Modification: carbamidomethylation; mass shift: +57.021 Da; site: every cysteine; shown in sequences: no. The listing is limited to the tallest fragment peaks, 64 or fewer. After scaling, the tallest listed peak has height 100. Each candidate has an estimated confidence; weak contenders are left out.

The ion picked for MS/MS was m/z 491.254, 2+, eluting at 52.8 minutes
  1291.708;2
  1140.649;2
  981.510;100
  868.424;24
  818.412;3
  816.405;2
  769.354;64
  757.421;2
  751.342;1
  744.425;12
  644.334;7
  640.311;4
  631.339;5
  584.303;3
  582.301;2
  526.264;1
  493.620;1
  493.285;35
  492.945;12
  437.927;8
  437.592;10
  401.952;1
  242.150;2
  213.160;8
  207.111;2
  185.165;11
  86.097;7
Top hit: IVENFTMK (fairly high, 95%)
PTMs: none | Calculated monoisotopic mass: 980.5001 Da | Explained intensity: 66% | Bonds covered: 4 of 7 | Species: Pseudomonas fluorescens | Observed mass: 980.493 Da | Order taken from the database: F5-K8
Annotated peaks: 86.097 is imm(L/I), 185.165 is a2, 213.160 is b2, 526.264 is y4, 640.311 is y5, 751.342 is y6-H2O, 769.354 is y6, 868.424 is y7, 981.510 is prec

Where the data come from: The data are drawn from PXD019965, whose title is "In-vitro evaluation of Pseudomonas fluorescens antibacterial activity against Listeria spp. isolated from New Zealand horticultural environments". organism=Pseudomonas fluorescens. Conditions of this sample: material: cells; medium: BHI broth; time: 24 h growth; extract: whole-cell lysate, tryptic digest. enzyme=trypsin. Tandem mass spectra were obtained on TripleTOF 6600.